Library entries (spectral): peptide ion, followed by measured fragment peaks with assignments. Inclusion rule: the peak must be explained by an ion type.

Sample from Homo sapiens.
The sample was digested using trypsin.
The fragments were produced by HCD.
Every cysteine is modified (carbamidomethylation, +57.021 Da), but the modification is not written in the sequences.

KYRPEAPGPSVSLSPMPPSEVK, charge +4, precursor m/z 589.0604
	129.103,4 <y_1-H2O>
	147.113,2 <y_1>
	173.128,4 <int SL-CO>
	185.092,4 <int PS>
	201.106,12 <int PM-CO>
	201.124,3 <int SL>
	229.100,8 <int PM>
	246.181,5 <y_2>
	270.144,4 <int SLS-H2O>
	288.155,3 <int SLS>
	328.684,19 <y_6^2>
	411.185,8 <int PPSE>
	423.894,3 <b_12^3>
	442.730,11 <y_8^2>
	448.266,2 <b_3>
	450.239,5 <b_8^2>
	486.249,3 <y_9^2>
	490.597,4 <b_14^3>
	498.767,3 <b_9^2>
	510.255,7 <int PPSEV>
	533.277,12 <b_10-H2O^2>
	542.283,19 <b_10^2>
	559.308,14 <y_5>
	582.811,11 <b_11-H2O^2>
	591.816,18 <b_11^2>
	626.327,29 <b_12-H2O^2>
	635.332,28 <b_12^2>
	638.349,8 <y_6-H2O>
	656.360,100 <y_6>
	674.364,3 <b_5>
	682.865,5 <b_13-H2O^2>
	691.872,6 <b_13^2>
	692.377,7 <b_13^2 M+1>
	726.385,20 <b_14-H2O^2>
	728.373,2 <b_6-NH3>
	735.389,22 <b_14^2>
	745.397,8 <b_6>
	787.397,8 <y_7>
	884.452,33 <y_8>
	899.476,5 <b_8>
	971.484,9 <y_9>
	1065.546,2 <b_10-H2O>
Match probability: 99%

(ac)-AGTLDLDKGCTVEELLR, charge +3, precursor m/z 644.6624
	133.043,5 <immonium C(cam)>
	159.077,22 <int GT>
	171.076,19 <b_2>
	173.128,5 <int TV-CO>
	175.119,34 <y_1>
	201.123,35 <int TV>
	229.118,27 <int LD>
	244.129,40 <a_3>
	254.112,51 <b_3-H2O>
	271.177,5 <y_2-NH3>
	272.125,45 <b_3>
	288.203,9 <y_2>
	367.197,9 <b_4-H2O>
	385.209,5 <b_4>
	387.188,8 <int GTLD>
	401.287,15 <y_3>
	528.247,4 <b_10-H2O^2>
	530.330,24 <y_4>
	602.820,34 <y_10^2>
	659.372,70 <y_5>
	716.878,18 <y_12^2>
	758.439,32 <y_6>
	774.392,30 <y_13^2>
	821.921,6 <y_14-H2O^2>
	830.938,10 <y_14^2>
	859.489,22 <y_7>
	1019.513,23 <y_8>
	1076.535,100 <y_9>
	1204.637,8 <y_10>
	1319.674,8 <y_11>
Match probability: 99%

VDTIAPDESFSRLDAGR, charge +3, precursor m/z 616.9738
	120.081,3 <immonium F>
	169.097,4 <int AP>
	175.119,6 <y_1>
	187.108,7 <a_2>
	187.144,10 <int TI-CO>
	197.128,2 <int TI-H2O>
	215.103,15 <b_2>
	215.139,6 <int TI>
	217.082,3 <int DT>
	268.167,2 <int TIA-H2O>
	286.178,2 <int TIA>
	298.140,11 <b_3-H2O>
	303.177,17 <y_3>
	312.155,4 <int DTI-H2O>
	316.151,15 <b_3>
	330.166,3 <int DTI>
	401.204,4 <int DTIA>
	411.224,5 <b_4-H2O>
	429.237,2 <b_4>
	482.260,2 <b_5-H2O>
	500.272,2 <b_5>
	504.764,5 <y_9^2>
	569.286,19 <y_10^2>
	610.969,2 <parent-H2O^3>
	626.800,4 <y_11^2>
	666.816,2 <y_12-NH3^2>
	675.326,96 <y_12^2>
	701.836,2 <y_13-H2O^2>
	702.332,3 <y_13-NH3^2>
	710.845,100 <y_13^2>
	767.387,26 <y_14^2>
	817.912,31 <y_15^2>
	866.419,5 <y_16-H2O^2>
	875.423,18 <y_16^2>
	1332.626,2 <y_12-NH3>
Match probability: 99%

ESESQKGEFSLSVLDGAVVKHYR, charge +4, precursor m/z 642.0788
	101.071,6 <immonium Q>
	102.056,10 <a_1>
	120.081,33 <immonium F>
	136.076,10 <immonium Y>
	159.113,43 <int SV-CO>
	173.129,9 <int SL-CO>
	175.119,9 <y_1>
	187.108,15 <int SV>
	199.072,8 <b_2-H2O>
	201.123,9 <int SL>
	328.115,5 <b_3-H2O>
	465.270,24 <y_8^2>
	475.242,11 <y_3>
	522.783,27 <y_9^2>
	546.233,8 <b_10-H2O^2>
	579.326,71 <y_10^2>
	603.346,8 <y_4>
	628.861,39 <y_11^2>
	672.376,100 <y_12^2>
	702.410,15 <y_5>
	728.918,21 <y_13^2>
	772.439,17 <y_14^2>
	783.745,9 <y_21^3>
	845.964,8 <y_15^2>
	857.365,18 <b_8-H2O>
	875.382,5 <b_8>
	929.539,8 <y_8>
	1044.559,10 <y_9>
	1091.463,9 <b_10-H2O>
	1157.656,6 <y_10>
Match probability: 99%

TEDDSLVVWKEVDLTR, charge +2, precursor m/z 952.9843
	175.119,18 <y_1>
	201.124,4 <int SL>
	203.102,7 <a_2>
	231.097,10 <b_2>
	276.166,3 <y_2>
	346.125,4 <b_3>
	389.251,42 <y_3>
	461.151,14 <b_4>
	504.278,10 <y_4>
	530.169,9 <b_5-H2O>
	548.184,12 <b_5>
	603.350,13 <y_5>
	622.855,11 <y_10^2>
	633.274,4 <a_6>
	643.255,23 <b_6-H2O>
	661.265,20 <b_6>
	679.398,10 <y_11^2>
	722.914,28 <y_12^2>
	732.389,32 <y_6>
	742.322,21 <b_7-H2O>
	760.339,28 <b_7>
	780.427,16 <y_13^2>
	837.938,25 <y_14^2>
	841.394,10 <b_8-H2O>
	859.402,11 <b_8>
	860.486,47 <y_7>
	902.466,3 <y_15^2>
	943.984,28 <parent-H2O^2>
	944.473,16 <parent-NH3^2>
	1045.483,4 <b_9>
	1046.564,100 <y_8>
	1145.634,98 <y_9>
	1244.705,52 <y_10>
	1302.632,4 <b_11>
	1357.791,8 <y_11>
	1516.728,10 <b_13>
	1674.861,3 <y_14>
Match probability: 99%

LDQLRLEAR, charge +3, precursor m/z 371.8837
	101.071,2 <immonium Q>
	112.087,2 <immonium R-NH3>
	158.092,2 <y_1-NH3>
	175.119,9 <y_1>
	201.124,6 <a_2>
	229.116,3 <b_2>
	244.094,3 <int DQ>
	246.156,19 <y_2>
	322.694,3 <y_5^2>
	375.200,2 <y_3>
	379.238,8 <y_6^2>
	425.747,2 <b_7-H2O^2>
	434.262,5 <y_7-H2O^2>
	434.755,10 <b_7^2>
	443.267,47 <y_7^2>
	488.281,3 <y_4>
	491.775,4 <y_8-H2O^2>
	492.269,4 <y_8-NH3^2>
	500.781,100 <y_8^2>
	513.278,2 <int DQLR>
	627.364,3 <y_5-NH3>
	740.445,3 <y_6-NH3>
Match probability: 99%